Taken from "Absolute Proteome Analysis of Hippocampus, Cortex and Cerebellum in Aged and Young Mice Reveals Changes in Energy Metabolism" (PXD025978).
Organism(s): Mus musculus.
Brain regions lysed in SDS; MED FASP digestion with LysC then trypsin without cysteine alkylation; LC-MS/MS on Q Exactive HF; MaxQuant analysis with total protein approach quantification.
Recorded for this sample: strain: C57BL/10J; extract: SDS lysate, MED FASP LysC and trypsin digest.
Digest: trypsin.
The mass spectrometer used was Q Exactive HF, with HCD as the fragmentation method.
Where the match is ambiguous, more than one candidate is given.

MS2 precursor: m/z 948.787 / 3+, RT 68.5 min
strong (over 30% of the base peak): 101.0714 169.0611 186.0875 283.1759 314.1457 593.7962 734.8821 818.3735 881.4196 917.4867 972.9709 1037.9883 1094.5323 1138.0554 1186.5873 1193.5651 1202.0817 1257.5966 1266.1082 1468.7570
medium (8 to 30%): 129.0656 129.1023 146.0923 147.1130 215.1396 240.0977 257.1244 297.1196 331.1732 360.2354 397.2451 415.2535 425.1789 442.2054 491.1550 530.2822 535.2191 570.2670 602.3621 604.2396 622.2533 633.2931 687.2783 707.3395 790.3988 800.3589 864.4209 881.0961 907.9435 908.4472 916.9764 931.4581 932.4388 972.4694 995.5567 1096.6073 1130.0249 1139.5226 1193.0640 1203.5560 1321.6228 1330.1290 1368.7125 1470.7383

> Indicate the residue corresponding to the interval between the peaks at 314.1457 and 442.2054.
With a residue mass of 128.0586, glutamine (Q) matches the gap of 128.0597.

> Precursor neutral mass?
2843.339 Da. Working: subtract the proton mass 1.00728 from the m/z, then multiply by 3.

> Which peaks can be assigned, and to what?
y1 +K 147.1130, y3 +GR 360.2354, y5 +LE 602.3621, y7 +WE 917.4867, y10 +PGD 1186.5873, y10(2+) 593.7962, y13 +PGK 1468.7570, y13(2+) 734.8821, y16(2+) +SMQ 907.9435, y17(2+) +E 972.4694, y18(2+) +M 1037.9883, y19(2+) +L 1094.5323, y20(2+) +S 1138.0554, y21(2+) +Q 1202.0817, y22(2+) +Q 1266.1082, y23(2+) +Q 1330.1290, b2 +GQ 186.0875, b3 +Q 314.1457, b4 +Q 442.2054, b5 +Q 570.2670, y1-18 129.1023, y14-17(2+) 790.3988, y21-18(2+) 1193.0640, y21-17(2+) 1193.5651, y22-17(2+) 1257.5966, y23-17(2+) 1321.6228, b2-17 169.0611, b3-17 297.1196, b4-17 425.1789, int. QQ 257.1244, int. PGK 283.1759, imm. Q 101.0714, y16(2+) iso1 908.4472, y17(2+) iso1 972.9709

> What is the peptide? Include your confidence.
- GQQQQSLMESMQPGKPGDWELEGRK - 99%

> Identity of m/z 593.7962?
That's y10(2+) at m/z 593.7962, in other words the last 10 residues (PGDWELEGRK), charge 2+.

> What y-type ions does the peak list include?
y1, y3, y5, y7, y10, y13, y16, y17, y18, y19, y20, y21, y22 and y23.